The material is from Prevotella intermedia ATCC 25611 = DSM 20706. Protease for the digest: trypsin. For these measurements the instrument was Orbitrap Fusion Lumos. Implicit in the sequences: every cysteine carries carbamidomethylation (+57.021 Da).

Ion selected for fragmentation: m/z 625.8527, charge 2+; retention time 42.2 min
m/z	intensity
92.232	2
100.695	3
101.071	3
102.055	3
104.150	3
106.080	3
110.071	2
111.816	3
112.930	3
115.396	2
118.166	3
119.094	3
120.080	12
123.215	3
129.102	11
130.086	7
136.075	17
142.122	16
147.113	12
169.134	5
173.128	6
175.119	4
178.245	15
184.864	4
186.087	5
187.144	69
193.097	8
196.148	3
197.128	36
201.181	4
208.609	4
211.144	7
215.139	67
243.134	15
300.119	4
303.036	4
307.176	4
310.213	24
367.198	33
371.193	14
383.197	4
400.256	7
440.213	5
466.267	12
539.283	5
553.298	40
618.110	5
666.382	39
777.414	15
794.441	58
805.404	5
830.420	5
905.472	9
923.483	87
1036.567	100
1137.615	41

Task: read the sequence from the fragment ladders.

From precursor m/z 625.8527 and charge 2+, the neutral mass comes to 1249.691 Da.

For the y series, read from the C-terminus and start from water plus a proton (19.018):
y1 147.113: +128.095 = K
y3 367.198: +220.085 = a gap that may be G + Y (this step gives no order)
y4 466.267: +99.069 = V
y5 553.298: +87.031 = S
y6 666.382: +113.084 = L/I
y7 794.441: +128.059 = Q
y8 923.483: +129.042 = E
y9 1036.567: +113.084 = L/I
y10 1137.615: +101.048 = T
From the last y ion to the intact peptide (MH+): 113.08 = L/I

So far the sequence reads LTLEQLSV(220.085 Da)K, with masses in place of the unread parts. L is written for L/I.

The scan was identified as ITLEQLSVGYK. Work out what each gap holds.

- GY: calculated 220.085, observed 220.085
The whole peptide comes to 1249.692 Da, against 1249.691 measured.

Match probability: 0.99
Peak annotations:
Imm-Q	101.071
Imm-E	102.055
y1-H2O	129.102
y1-NH3	130.086
Imm-Y	136.075
y1	147.113
a2	187.144
b2-H2O	197.128
b2	215.139
int(LE)	243.134
b3-H2O	310.213
y3	367.198
int(LEQ)	371.193
y4	466.267
y5	553.298
y6	666.382
y7-NH3	777.414
y7	794.441
y8-H2O	905.472
y8	923.483
y9	1036.567
y10	1137.615